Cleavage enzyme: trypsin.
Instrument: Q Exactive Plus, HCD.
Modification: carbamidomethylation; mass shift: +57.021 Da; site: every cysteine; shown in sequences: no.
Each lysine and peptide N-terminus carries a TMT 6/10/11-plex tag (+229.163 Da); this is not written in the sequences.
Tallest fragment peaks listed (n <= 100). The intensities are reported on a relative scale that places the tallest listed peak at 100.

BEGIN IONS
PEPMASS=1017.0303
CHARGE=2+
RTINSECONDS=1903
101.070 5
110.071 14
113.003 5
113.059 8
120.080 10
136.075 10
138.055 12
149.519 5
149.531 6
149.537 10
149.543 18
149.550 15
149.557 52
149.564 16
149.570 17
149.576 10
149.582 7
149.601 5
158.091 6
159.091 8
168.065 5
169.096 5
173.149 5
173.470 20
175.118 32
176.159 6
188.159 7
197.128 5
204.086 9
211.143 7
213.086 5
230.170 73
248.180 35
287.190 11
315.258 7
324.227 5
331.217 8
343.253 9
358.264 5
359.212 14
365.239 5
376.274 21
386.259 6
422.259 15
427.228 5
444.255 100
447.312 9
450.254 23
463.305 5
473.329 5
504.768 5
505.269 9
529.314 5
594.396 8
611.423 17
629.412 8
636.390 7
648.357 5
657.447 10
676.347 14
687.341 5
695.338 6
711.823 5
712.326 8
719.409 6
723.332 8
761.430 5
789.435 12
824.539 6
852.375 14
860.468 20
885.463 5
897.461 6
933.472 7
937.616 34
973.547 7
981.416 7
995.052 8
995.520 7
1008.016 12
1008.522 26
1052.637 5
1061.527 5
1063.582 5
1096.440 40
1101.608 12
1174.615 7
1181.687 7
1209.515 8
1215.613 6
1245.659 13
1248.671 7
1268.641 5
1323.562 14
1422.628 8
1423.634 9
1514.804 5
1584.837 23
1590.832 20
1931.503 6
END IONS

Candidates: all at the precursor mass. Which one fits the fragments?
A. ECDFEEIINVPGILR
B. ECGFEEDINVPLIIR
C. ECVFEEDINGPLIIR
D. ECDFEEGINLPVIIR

B = ECGFEEDINVPLIIR. b and y ions matched to peaks: 3 for A, 15 for B, 5 for C and 8 for D.

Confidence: confident
Peak labels:
immonium F 120.080
y1-NH3 158.091
y1 175.118
cleaved tag 230.170
int(PLI) 324.227
a1 331.217
b1 359.212
y5-NH3 594.396
y5 611.423
a4 695.338
b4 723.332
y7 824.539
b5 852.375
y8 937.616
b6 981.416
precursor-H2O++ 1008.016
precursor-NH3++ 1008.522
y9 1052.637
b7 1096.440
y10 1181.687
b8 1209.515
b9 1323.562
b10 1422.628
b10 iso1 1423.634
y13 1514.804